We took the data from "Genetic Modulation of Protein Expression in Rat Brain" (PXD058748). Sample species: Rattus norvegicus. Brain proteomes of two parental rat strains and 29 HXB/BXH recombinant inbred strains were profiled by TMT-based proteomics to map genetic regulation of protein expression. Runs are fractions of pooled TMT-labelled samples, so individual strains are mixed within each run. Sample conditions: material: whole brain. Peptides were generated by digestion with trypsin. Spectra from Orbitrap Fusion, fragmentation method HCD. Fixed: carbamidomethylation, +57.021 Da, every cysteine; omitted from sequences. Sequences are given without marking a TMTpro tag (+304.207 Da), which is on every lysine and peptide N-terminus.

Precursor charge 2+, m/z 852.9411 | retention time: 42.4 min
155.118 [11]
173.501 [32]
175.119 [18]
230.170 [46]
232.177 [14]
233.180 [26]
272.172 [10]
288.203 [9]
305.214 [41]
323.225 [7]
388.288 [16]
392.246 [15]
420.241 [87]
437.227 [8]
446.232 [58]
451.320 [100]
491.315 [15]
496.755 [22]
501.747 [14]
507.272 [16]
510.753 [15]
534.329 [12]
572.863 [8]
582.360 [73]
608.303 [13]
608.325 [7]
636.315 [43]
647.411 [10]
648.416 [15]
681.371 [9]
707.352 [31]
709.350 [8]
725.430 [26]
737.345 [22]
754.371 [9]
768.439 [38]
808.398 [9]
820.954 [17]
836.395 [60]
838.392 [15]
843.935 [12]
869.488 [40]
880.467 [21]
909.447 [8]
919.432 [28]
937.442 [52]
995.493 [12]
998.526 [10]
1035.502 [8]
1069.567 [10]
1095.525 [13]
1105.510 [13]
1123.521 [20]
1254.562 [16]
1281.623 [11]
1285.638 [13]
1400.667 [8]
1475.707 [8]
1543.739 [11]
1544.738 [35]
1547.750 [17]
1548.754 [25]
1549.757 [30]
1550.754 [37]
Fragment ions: y1 +K (451.320); y2 +M (582.360); y3 +W (768.439); y4 +T (869.488); y5 +E (998.526); y6 +A (1069.567); y8 +SE (1285.638); b1 +D (420.241); b2 +S (507.272); b3 +E (636.315); b4 +A (707.352); b5 +E (836.395); b6 +T (937.442); b7 +W (1123.521); b8 +M (1254.562); b6-H2O (919.432); b7-H2O (1105.510); a1 (392.246); a3 (608.325); a5 (808.398); a6 (909.447); a7 (1095.525); precursor-H2O(2+) (843.935); cleaved tag (305.214)
Peptide: DSEAETWMK (99%)
PTMs: only the fixed ones
Mass error: -0.5 ppm
Explained intensity: 52%
Precursor neutral mass: 1703.868 Da